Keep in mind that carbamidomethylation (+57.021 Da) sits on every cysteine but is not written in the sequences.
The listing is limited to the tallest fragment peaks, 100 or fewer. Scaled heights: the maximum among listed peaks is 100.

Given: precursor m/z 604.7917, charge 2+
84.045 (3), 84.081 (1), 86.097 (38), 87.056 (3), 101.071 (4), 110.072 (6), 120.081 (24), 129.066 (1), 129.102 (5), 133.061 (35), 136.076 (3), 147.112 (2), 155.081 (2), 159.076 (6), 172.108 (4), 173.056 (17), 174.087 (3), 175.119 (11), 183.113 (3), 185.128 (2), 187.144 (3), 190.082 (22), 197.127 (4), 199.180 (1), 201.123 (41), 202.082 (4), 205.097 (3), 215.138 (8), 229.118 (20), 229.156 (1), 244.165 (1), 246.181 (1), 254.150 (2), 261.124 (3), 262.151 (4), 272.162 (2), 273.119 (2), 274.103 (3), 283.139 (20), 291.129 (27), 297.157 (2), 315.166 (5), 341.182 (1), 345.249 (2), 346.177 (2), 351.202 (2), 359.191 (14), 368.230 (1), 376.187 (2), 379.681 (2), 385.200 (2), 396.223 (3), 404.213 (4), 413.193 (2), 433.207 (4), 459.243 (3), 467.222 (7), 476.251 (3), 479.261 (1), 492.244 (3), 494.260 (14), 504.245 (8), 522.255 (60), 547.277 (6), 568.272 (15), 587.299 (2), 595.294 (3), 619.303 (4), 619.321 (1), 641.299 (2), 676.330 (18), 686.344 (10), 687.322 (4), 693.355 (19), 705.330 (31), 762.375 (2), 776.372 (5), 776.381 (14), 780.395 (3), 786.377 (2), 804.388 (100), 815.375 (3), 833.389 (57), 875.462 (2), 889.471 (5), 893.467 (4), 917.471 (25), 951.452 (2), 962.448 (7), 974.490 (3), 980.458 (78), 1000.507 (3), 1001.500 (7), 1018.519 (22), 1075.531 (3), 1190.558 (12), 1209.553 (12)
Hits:
1. DLFGAHTYER 0.90
Modified residues: none; Molecular formula: C54H77N15O17; Monoisotopic mass: 1207.5622 Da; Error: +5.5 ppm
Peak assignments: 175.119: y1 | 467.222: y3 | 568.272: y4 | 705.330: y5 | 776.372: y6 | 833.389: y7 | 980.458: y8 | 547.277: y9++ | 229.118: b2 | 376.187: b3 | 433.207: b4 | 504.245: b5 | 641.299: b6 | 687.322: y5-H2O | 379.681: y6-H2O++ | 815.375: y7-H2O | 962.448: y8-H2O | 1075.531: y9-H2O | 201.123: a2 | 476.251: a5 | 413.193: internal-FGAH | 84.045: imm. E-H2O | 86.097: imm. L/I | 110.072: imm. H | 120.081: imm. F | 136.076: imm. Y

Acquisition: Organism(s): Arabidopsis thaliana. Cleaved with trypsin. Instrument of acquisition: Q Exactive HF. Fragments with a clear isotope pattern were recalculated as singly charged ions.